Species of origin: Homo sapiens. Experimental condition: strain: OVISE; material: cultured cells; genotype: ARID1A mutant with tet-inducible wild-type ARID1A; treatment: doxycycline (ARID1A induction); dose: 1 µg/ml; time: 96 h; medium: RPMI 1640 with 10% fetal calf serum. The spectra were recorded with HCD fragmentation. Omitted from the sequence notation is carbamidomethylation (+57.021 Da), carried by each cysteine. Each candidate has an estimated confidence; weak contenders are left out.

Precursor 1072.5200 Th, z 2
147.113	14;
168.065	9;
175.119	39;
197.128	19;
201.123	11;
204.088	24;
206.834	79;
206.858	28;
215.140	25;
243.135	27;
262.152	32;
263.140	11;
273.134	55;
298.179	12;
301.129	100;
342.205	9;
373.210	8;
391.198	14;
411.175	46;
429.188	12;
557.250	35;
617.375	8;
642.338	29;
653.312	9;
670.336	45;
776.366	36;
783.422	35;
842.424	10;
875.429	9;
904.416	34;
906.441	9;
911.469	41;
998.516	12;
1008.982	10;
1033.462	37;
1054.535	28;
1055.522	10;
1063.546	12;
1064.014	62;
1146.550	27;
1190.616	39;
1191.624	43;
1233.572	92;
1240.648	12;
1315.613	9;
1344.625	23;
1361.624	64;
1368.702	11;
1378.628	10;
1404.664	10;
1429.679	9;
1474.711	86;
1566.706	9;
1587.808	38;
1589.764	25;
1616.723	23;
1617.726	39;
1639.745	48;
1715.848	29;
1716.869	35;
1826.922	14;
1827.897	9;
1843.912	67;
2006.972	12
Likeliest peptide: HYQQLLQSLEQGAQEESR
Reliability: 99%
Modified residues: none
Formula: C90H142N28O33
Monoisotopic mass: 2143.0294 Da
Share of listed intensity explained: 66%
Bonds covered: 14 of 17
Source protein: Plectin (PLEC, Q15149)
Precursor neutral mass: 2143.025 Da
Peak annotations: 175.119 -> y1+; 201.123 -> int(SL); 215.140 -> int(LE-CO); 243.135 -> int(LE); 262.152 -> y2+; 273.134 -> a2+; 301.129 -> b2+; 391.198 -> y3+; 411.175 -> b3-H2O+; 429.188 -> b3+; 557.250 -> b4+; 642.338 -> a5+; 653.312 -> b5-NH3+; 670.336 -> b5+; 776.366 -> y7+; 783.422 -> b6+; 904.416 -> y8+; 911.469 -> b7+; 998.516 -> b8+; 1033.462 -> y9+; 1064.014 -> precursor-NH3++; 1146.550 -> y10+; 1233.572 -> y11+; 1240.648 -> b10+; 1344.625 -> y12-NH3+; 1361.624 -> y12+; 1368.702 -> b11+; 1474.711 -> y13+; 1587.808 -> y14+; 1715.848 -> y15+; 1826.922 -> y16-NH3+; 1843.912 -> y16+; 2006.972 -> y17+